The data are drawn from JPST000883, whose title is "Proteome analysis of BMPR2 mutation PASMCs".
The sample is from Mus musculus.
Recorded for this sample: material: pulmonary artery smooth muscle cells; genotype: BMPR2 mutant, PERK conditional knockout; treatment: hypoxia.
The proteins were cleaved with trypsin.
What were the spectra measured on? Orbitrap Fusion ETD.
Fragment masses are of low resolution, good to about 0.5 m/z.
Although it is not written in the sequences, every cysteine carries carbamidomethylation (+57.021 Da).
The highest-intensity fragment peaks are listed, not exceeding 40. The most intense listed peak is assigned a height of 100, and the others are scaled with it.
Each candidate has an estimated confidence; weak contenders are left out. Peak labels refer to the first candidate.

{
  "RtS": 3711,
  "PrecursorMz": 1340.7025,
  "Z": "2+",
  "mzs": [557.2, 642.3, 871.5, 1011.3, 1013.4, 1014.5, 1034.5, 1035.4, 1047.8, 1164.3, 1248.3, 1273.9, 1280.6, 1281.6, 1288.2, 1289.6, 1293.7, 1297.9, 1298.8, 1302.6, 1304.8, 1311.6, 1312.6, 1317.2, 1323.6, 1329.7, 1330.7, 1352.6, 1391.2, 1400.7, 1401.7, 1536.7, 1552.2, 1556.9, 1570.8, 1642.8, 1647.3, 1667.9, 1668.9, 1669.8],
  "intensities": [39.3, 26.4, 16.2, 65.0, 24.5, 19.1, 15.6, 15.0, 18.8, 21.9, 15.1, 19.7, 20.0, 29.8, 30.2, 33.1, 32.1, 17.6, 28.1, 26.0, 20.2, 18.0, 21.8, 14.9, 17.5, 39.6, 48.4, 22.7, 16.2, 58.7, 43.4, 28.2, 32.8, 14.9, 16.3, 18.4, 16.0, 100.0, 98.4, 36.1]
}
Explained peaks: {"557.2": "y(5)", "1329.7": "y(12)", "1400.7": "y(13) +A", "1570.8": "y(15) +GL", "1667.9": "y(16) +P", "1011.3": "y(19)++ +PQQ", "1013.4": "b(10)", "1280.6": "b(13) +PGL", "1311.6": "y(12)-H2O", "1312.6": "y(12)-NH3", "642.3": "b(7)-H2O", "1323.6": "a(14)", "1014.5": "b(10) M+1", "1401.7": "y(13) M+1", "1668.9": "y(16) M+1"}
Interpretation: TLSSEAAPQQPGLAPQAYSLIGPEVR, 0.60